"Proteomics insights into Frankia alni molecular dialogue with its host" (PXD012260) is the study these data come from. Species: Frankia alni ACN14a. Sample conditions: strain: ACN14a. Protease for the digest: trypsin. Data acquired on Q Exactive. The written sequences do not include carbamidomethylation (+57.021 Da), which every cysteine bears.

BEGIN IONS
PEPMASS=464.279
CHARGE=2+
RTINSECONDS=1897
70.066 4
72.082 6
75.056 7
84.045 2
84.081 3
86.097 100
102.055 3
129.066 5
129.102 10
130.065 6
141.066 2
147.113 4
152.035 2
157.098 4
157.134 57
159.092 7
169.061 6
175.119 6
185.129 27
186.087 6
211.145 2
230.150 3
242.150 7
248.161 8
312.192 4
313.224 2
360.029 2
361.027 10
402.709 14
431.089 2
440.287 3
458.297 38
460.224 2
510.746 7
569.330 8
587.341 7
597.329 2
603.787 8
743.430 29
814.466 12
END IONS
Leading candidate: LAGVEPLTK
P(correct): 0.99
Modified residues: none
Elemental formula: C42H74N10O13
Theoretical neutral mass: 926.5437 Da
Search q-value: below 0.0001
From protein: Large ribosomal subunit protein bL35 (rpmI, Q0RF99)
Protein positions: 44-52
Protein's organism: Frankia alni
Neutral mass: 926.543 Da
Residues whose order the peaks leave open: P6-L7
Peaks accounted for: 70.066 immonium P, 72.082 immonium V, 84.045 immonium E-H2O, 84.081 immonium K-NH3, 86.097 immonium L/I, 102.055 immonium E, 129.066 internal AG, 129.102 y(1)-H2O, 147.113 y(1), 157.098 internal GV, 157.134 a(2), 185.129 b(2), 211.145 internal PL, 230.150 y(2)-H2O, 242.150 b(3), 248.161 y(2), 312.192 internal PLT, 440.287 y(4)-H2O, 458.297 y(4), 569.330 y(5)-H2O, 587.341 y(5), 743.430 y(7), 814.466 y(8)